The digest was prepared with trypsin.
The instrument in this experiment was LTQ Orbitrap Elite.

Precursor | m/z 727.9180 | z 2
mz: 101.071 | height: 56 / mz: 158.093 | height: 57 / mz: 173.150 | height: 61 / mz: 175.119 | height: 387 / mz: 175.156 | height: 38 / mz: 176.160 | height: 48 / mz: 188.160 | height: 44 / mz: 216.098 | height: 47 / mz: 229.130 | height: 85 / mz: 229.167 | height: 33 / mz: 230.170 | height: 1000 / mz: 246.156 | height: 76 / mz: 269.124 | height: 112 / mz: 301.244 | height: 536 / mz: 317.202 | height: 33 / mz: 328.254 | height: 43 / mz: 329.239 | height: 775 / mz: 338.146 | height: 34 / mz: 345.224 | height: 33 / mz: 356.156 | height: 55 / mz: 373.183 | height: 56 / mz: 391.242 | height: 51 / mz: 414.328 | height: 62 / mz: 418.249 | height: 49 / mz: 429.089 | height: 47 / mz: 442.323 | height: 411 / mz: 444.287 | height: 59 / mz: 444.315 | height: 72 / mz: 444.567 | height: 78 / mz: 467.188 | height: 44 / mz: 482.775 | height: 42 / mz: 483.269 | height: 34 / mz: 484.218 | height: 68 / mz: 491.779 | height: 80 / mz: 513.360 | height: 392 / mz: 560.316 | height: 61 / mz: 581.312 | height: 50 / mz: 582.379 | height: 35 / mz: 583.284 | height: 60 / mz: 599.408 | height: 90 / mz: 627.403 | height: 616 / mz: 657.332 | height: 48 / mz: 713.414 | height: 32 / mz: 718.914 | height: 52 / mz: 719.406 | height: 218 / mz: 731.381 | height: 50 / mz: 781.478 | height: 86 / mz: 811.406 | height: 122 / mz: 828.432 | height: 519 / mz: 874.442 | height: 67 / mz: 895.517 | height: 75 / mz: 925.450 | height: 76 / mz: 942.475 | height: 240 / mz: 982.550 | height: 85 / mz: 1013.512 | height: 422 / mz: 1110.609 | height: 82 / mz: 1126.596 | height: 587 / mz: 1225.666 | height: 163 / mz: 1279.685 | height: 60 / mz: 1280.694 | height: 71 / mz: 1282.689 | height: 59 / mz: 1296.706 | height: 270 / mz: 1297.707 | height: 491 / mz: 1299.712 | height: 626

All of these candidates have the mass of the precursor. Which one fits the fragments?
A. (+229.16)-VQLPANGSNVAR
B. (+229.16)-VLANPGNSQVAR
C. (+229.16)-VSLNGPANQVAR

The peptide is (+229.16)-VLANPGNSQVAR (B). b and y ions with a match: 7 for A, 17 for B and 8 for C.

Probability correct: 99%
Peak labels:
101.071	immonium Q
158.093	y(1)-NH3
175.119	y(1)
216.098	int(SQ)
229.130	y(2)-NH3
230.170	intact tag
246.156	y(2)
269.124	int(NPG)
301.244	a(1)
329.239	b(1)
345.224	y(3)
356.156	int(PGNS)
414.328	a(2)
442.323	b(2)
484.218	int(PGNSQ)
513.360	b(3)
560.316	y(5)
583.284	int(PGNSQV)
599.408	a(4)
627.403	b(4)
657.332	y(6)-NH3
718.914	p-H2O^2+
719.406	p-NH3^2+
731.381	y(7)
781.478	b(6)
811.406	y(8)-NH3
828.432	y(8)
895.517	b(7)
925.450	y(9)-NH3
942.475	y(9)
982.550	b(8)
1013.512	y(10)
1110.609	b(9)
1126.596	y(11)